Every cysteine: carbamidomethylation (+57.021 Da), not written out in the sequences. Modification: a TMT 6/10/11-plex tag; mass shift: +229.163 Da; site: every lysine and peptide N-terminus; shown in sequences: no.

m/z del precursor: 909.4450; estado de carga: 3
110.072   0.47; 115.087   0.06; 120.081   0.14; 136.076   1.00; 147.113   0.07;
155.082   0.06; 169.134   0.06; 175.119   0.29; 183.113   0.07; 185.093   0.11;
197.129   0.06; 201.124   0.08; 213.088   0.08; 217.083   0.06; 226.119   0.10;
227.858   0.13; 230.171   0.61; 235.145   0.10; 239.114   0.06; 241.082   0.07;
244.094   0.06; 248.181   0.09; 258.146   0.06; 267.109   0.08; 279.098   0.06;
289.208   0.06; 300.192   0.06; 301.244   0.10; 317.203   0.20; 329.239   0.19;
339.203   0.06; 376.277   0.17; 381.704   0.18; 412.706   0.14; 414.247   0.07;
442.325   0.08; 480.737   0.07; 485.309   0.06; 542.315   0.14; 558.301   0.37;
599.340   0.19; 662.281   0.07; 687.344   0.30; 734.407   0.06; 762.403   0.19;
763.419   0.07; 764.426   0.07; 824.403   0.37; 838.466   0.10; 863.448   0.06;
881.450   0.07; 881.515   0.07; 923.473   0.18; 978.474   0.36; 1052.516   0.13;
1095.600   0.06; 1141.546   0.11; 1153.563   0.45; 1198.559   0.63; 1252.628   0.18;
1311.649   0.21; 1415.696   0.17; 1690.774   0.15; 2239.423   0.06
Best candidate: SPQGYTDYGIYVTEVHEGSPAAR
Probability: 99%
PTMs: only the fixed ones
Chemical formula: C118[13C]4H181N30[15N]O40
Calculated mass: 2725.3187 Da
Precursor mass error: -2.0 ppm
Explained intensity: 74%
Bond coverage: 17 of 22
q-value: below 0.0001
From protein: GEO05053p1 (BcDNA:LD06317, Q9W0P4)
Protein positions: 54-76
Precursor neutral mass: 2725.313 Da
Order not shown by the fragments: P2-Q3, G18-A22
Ion assignments: y1+ = 175.119, y6+ = 558.301, y7+ = 687.344, y8+ = 824.403, y8++ = 412.706, y9+ = 923.473, y10+ = 1052.516, y11+ = 1153.563, y12+ = 1252.628, y13+ = 1415.696, b1+ = 317.203, b3+ = 542.315, b4+ = 599.340, b5+ = 762.403, b6+ = 863.448, b7+ = 978.474, b8+ = 1141.546, b9+ = 1198.559, b10+ = 1311.649, a1+ = 289.208, a5+ = 734.407, int(VT-H2O) = 183.113, int(SP) = 185.093, int(VT) = 201.124, int(TD) = 217.083, int(PQ) = 226.119, int(HE-CO) = 239.114, int(HE) = 267.109, int(DY) = 279.098, int(PQGYTD) = 662.281, Imm-H = 110.072, Imm-Y = 136.076, intact tag = 230.171

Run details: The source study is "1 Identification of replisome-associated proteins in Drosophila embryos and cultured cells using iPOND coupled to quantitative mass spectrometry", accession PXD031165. Biological source: Drosophila melanogaster. Conditions of this sample: extract: iPOND streptavidin pull-down of EdU-labelled nascent chromatin; multiplexed conditions: EdU pulse and thymidine chase replicates. The digestion used trypsin. Which fragmentation method? HCD.